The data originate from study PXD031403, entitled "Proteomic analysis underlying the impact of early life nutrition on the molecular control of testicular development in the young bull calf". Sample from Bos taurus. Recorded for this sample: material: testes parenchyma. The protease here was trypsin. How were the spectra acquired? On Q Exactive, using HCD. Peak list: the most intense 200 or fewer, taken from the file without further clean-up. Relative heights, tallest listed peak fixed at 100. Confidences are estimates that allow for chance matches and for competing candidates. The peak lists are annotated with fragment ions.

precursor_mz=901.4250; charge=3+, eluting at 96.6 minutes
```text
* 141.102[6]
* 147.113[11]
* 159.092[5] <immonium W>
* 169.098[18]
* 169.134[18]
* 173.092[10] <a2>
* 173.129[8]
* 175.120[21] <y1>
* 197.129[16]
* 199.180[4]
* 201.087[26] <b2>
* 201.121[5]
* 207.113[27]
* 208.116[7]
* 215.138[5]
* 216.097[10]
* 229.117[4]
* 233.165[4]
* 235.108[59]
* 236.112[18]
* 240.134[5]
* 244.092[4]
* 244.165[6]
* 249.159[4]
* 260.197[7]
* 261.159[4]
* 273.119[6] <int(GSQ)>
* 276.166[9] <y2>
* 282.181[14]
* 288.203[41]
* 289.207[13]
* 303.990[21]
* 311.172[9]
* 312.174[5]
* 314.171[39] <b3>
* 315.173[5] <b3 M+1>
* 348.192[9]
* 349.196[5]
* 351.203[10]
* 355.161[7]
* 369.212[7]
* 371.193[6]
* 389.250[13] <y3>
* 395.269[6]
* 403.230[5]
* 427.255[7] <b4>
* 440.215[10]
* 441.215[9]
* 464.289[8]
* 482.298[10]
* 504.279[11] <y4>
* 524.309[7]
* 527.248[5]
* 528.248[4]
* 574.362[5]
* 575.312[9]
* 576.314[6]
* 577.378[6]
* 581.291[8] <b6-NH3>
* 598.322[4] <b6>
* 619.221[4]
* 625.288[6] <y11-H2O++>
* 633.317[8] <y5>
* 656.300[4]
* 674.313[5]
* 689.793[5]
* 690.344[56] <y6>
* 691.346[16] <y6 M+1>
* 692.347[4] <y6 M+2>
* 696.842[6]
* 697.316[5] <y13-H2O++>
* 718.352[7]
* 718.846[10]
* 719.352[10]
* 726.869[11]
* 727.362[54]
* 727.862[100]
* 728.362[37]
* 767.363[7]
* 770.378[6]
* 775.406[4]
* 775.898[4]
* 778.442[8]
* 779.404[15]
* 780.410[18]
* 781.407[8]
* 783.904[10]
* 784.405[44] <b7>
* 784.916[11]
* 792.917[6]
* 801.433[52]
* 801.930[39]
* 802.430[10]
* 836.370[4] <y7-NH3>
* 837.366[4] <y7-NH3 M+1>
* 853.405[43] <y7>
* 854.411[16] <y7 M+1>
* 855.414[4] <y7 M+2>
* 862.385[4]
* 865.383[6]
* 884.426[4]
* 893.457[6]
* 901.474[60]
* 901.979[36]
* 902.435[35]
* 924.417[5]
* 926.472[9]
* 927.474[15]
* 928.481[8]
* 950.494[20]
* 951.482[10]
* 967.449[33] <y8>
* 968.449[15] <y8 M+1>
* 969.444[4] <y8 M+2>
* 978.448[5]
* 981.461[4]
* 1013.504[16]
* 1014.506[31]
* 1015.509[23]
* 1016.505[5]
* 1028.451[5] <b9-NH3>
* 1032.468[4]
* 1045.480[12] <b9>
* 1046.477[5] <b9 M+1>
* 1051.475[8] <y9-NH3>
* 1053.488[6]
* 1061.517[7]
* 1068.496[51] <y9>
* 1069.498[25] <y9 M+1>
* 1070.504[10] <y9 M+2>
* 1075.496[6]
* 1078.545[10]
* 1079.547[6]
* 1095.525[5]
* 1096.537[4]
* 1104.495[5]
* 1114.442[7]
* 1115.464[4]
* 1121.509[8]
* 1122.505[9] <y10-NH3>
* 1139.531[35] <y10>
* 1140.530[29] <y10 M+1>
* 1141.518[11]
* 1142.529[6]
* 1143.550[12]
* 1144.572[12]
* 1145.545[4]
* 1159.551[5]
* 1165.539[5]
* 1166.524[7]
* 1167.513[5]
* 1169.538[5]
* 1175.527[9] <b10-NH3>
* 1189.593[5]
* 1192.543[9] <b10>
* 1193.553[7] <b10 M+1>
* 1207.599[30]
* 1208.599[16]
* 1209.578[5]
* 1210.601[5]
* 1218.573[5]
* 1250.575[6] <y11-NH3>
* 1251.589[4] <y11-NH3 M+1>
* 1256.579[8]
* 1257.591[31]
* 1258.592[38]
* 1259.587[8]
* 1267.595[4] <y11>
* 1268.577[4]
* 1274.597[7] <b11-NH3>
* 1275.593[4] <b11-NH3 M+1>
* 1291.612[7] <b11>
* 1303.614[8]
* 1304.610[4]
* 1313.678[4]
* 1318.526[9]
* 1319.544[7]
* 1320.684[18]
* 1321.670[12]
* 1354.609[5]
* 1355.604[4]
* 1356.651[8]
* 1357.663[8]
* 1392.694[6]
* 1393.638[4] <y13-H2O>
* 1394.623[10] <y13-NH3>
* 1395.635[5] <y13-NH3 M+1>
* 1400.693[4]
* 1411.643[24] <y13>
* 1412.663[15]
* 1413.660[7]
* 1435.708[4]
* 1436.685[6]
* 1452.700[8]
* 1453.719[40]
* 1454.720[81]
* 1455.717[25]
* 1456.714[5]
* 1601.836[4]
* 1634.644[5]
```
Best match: AEILGNWNM[Oxidation]FVGSQATNYGEDLTR (near certain)
Monoisotopic mass: 2701.2442 Da; Precursor mass error: +3.3 ppm; Backbone bonds with an ion: 19 of 23; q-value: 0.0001; From protein: Reticulocalbin-3 (RCN3, Q2KJ39); Location: 300-323; Organism: Bos taurus
Further peaks fit a co-eluting peptide: AYLPVNESFGFTADLR, charge 2, m/z 900.45; its peaks: b2 235.108, y2 288.203, b3 348.192, y3 403.230, y5 575.312, y7 779.404, y8 926.472, y9 1013.504